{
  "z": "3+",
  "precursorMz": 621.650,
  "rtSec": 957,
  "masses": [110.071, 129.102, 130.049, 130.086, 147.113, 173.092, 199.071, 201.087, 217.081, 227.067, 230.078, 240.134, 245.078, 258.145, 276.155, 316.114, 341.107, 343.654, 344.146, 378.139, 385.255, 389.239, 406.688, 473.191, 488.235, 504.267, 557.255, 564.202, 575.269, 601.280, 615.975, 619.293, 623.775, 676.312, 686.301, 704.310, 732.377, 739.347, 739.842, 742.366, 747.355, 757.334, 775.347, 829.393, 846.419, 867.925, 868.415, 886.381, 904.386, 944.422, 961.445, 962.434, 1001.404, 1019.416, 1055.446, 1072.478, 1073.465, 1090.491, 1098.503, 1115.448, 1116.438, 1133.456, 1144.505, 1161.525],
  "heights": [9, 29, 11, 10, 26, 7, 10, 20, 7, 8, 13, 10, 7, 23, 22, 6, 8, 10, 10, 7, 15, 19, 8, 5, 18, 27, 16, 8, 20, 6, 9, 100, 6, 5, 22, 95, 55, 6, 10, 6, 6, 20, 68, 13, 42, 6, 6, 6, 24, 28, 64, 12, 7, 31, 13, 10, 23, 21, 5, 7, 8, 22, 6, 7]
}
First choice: KGAEGLGEEGGLHQDPLR, 0.60; alternatively other, 0.40
Measured neutral mass: 1861.928 Da
Interpreted peaks: 385.26 [y3]; 867.93 [y17++]; 742.37 [b8]; 739.84 [b15++]; 240.13 [b3-NH3]; 615.98 [prec-NH3+++]; 110.07 [imm. H]

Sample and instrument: The sample was taken from Homo sapiens. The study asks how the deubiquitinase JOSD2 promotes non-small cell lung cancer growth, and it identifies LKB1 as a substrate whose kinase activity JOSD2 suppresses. The sample: material: cell lysate affinity pull-down. Digestion enzyme: trypsin. Precursors were fragmented using HCD; instrument: Q Exactive Plus.